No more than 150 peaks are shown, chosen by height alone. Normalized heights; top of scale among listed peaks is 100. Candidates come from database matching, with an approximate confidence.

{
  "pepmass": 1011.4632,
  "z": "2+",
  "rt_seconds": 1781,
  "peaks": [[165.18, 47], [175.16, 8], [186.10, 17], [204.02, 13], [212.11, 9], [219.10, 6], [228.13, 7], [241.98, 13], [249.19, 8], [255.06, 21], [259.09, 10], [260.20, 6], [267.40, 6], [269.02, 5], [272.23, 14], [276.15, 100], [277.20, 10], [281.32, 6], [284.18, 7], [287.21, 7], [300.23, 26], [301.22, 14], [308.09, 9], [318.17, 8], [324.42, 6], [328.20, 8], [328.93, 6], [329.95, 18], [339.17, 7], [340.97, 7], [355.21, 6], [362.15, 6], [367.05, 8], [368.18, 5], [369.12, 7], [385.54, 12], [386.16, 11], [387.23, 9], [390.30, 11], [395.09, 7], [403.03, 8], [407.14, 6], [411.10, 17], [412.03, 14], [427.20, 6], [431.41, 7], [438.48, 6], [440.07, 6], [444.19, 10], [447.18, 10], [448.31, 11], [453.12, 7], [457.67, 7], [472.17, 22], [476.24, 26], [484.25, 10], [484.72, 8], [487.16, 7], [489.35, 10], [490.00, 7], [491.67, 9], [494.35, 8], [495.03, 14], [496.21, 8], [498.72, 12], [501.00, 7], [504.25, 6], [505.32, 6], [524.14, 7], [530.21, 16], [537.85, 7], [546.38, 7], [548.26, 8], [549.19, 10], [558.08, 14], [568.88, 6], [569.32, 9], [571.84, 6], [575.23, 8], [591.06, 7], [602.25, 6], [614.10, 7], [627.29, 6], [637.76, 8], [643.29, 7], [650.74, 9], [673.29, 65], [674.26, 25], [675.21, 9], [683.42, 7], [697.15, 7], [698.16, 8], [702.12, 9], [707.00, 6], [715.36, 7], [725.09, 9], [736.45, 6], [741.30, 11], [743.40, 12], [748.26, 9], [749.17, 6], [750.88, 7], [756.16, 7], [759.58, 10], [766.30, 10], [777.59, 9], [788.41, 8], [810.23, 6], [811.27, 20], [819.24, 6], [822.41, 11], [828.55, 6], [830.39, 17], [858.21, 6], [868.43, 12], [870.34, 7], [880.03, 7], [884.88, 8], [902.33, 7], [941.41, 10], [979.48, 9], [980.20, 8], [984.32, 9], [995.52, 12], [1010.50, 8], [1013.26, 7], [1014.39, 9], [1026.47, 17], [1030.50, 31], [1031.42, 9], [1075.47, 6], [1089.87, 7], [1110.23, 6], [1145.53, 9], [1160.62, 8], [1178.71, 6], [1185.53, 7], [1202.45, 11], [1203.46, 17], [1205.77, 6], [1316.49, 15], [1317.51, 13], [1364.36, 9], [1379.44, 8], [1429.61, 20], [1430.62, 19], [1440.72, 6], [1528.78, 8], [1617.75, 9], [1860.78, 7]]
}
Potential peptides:
1) FQMSVINGDQNDAINCPR (98%)
PTMs: none; Calculated monoisotopic mass: 2020.9095 Da; Cleavages seen: 15 of 17; Precursor neutral mass: 2020.912 Da
Annotation: 175.16 -> y1, 259.09 -> b2-17, 272.23 -> y2, 276.15 -> b2, 407.14 -> b3, 472.17 -> y4-17, 476.24 -> b4-18, 489.35 -> y4, 575.23 -> b5-18, 602.25 -> y5, 673.29 -> y6, 674.26 -> y6 M+1, 715.36 -> y13^2, 788.41 -> y7, 902.33 -> y8, 1030.50 -> y9, 1031.42 -> y9 M+1, 1145.53 -> y10, 1185.53 -> y11-17, 1202.45 -> y11, 1316.49 -> y12, 1317.51 -> y12 M+1, 1429.61 -> y13, 1430.62 -> y13 M+1, 1528.78 -> y14

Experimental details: The biological material was derived from Chlamydomonas reinhardtii. Experimental condition: material: cells; genotype: expressing Venus-3xFLAG-tagged chloroplast protein; treatment: anti-FLAG affinity purification; medium: TP medium, air bubbling, 150 umol photons m-2 s-1 light; extract: FLAG pull-down eluate, in-gel tryptic digest. Digestion protease: trypsin. Data acquired on Orbitrap Fusion Lumos. Fragment m/z values are accurate only to about 0.5.